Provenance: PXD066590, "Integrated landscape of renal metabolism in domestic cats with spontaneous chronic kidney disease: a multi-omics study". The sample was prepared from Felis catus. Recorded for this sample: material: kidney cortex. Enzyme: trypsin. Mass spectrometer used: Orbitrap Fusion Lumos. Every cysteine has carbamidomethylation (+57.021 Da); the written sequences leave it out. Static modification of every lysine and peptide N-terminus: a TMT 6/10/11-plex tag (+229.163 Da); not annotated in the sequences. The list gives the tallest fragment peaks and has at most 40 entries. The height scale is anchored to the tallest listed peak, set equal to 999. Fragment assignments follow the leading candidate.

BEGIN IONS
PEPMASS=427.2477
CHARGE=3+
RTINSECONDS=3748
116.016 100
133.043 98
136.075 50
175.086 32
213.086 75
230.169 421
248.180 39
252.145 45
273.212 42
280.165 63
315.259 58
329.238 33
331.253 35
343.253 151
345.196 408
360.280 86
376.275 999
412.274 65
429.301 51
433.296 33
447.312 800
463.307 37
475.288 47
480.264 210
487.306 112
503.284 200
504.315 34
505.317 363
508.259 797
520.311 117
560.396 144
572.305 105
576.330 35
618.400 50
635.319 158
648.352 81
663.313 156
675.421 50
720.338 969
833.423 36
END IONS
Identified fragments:
immonium Y: 136.075
internal-PD: 213.086
whole tag: 230.169
b1+: 345.196
y1+: 376.275
y2-H2O+: 429.301
y2+: 447.312
a2+: 480.264
b2+: 508.259
y3+: 560.396
y4+: 675.421
b4+: 720.338
b5+: 833.423
Proposed peptide: DYPDLAK
How sure: very strong, 99%
Mods: only the fixed ones
Calculated mass: 1278.7225 Da
Cleavages seen: 6 of 6
Protein match: Sterol carrier protein 2 (SCP2, A0ABI7ZBT2)
Taxon: Felis catus
Observed mass: 1278.721 Da